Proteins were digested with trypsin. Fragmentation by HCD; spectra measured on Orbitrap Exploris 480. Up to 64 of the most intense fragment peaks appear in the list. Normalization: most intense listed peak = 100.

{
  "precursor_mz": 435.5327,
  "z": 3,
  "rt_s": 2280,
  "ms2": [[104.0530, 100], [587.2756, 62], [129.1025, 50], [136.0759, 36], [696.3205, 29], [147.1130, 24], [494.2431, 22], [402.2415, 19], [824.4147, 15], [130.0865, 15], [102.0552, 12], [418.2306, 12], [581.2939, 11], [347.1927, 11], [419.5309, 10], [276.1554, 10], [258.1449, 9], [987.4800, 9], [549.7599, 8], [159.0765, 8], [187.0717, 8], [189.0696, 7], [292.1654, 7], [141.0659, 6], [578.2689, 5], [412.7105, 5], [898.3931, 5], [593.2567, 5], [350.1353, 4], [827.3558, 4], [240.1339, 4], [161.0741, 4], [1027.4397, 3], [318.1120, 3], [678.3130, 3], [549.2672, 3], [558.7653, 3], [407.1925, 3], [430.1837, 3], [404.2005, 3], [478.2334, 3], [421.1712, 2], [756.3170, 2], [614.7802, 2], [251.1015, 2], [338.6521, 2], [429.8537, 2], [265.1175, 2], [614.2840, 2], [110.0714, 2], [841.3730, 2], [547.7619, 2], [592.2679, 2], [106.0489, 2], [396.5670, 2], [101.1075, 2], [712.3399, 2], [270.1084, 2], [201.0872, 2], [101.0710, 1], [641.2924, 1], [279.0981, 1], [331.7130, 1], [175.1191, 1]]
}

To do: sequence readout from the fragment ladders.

The 3+ precursor at m/z 435.5327 corresponds to a neutral mass of 1303.576 Da.

Reading the y ions from the C-terminus, with water plus a proton (19.018) as the start:
y1 147.1130: +128.0952 = K
y2 276.1554: +129.0424 = E
y3 347.1927: +71.0373 = A
y4 418.2306: +71.0379 = A
y5 581.2939: +163.0633 = Y
y6 696.3205: +115.0266 = D
y7 824.4147: +128.0942 = K
y8 987.4800: +163.0653 = Y
Remaining mass between the last y ion and MH+: 317.10 = possibly M + W (order not shown)

b ions, from the N-terminus, starting at a proton (1.007):
b2 189.0696: +188.0623 = possibly G + M, or S + T (order not shown)
b3 318.1120: +129.0424 = E

These steps get as far as [188.0623]EYKDYAAEK, leaving the gaps open.

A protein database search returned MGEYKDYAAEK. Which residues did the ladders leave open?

The gap of 188.0623 is MG, calculated 188.062.
Total: 1303.575 Da calculated, 1303.576 Da from the precursor.

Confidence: confident
Peak annotations:
104.0530: imm(M)
587.2756: y10²⁺
129.1025: y1-H2O
136.0759: imm(Y)
696.3205: y6
147.1130: y1
494.2431: y8²⁺
824.4147: y7
130.0865: y1-NH3
102.0552: imm(E)
418.2306: y4
581.2939: y5
347.1927: y3
276.1554: y2
258.1449: y2-H2O
987.4800: y8
549.7599: y9-H2O²⁺
159.0765: int(GE-CO)
187.0717: int(GE)
189.0696: b2
292.1654: int(YK)
578.2689: y10-H2O²⁺
412.7105: y7²⁺
350.1353: int(GEY)
161.0741: a2
318.1120: b3
678.3130: y6-H2O
558.7653: y9²⁺
407.1925: int(YKD)
404.2005: y7-NH3²⁺
478.2334: int(GEYK)
421.1712: int(DYAA)
251.1015: int(DY-CO)
429.8537: precursor-NH3³⁺
101.1075: imm(K)
201.0872: int(AE)
279.0981: int(DY)